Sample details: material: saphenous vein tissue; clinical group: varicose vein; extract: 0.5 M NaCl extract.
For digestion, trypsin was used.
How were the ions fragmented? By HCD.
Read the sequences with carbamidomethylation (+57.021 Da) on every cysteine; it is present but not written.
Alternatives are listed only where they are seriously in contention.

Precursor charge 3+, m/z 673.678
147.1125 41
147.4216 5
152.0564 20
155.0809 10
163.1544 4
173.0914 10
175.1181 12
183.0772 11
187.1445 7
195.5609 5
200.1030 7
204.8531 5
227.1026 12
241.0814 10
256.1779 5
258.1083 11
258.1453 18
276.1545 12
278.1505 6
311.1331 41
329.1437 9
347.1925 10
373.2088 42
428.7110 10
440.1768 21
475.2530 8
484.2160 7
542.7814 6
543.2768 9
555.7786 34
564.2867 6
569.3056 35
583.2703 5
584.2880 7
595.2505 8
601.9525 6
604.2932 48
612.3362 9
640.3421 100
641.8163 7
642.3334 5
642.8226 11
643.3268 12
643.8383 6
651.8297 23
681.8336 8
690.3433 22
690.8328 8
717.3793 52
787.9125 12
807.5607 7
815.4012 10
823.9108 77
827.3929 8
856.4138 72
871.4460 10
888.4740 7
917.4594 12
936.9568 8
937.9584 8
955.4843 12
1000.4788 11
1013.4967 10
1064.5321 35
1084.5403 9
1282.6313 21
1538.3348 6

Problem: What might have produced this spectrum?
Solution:
  RVPSEAPPTEVPDRDPEK 99%

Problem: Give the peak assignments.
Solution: 640.3421 (b6); 823.9108 (b15^2); 856.4138 (y7); 373.2088 (y3); 147.1125 (y1); 569.3056 (b5); 1064.5321 (b10); 690.3433 (y12^2); 1282.6313 (y11); 258.1453 (y2-18); 227.1026 (internal-PE); 955.4843 (y8); 276.1545 (y2); 815.4012 (b15-17^2); 428.7110 (y7^2); 1084.5403 (y9); 936.9568 (b17^2); 681.8336 (y12-17^2); 584.2880 (y10-18^2); 484.2160 (internal-PDRD); 641.8163 (y11^2); 256.1779 (b2)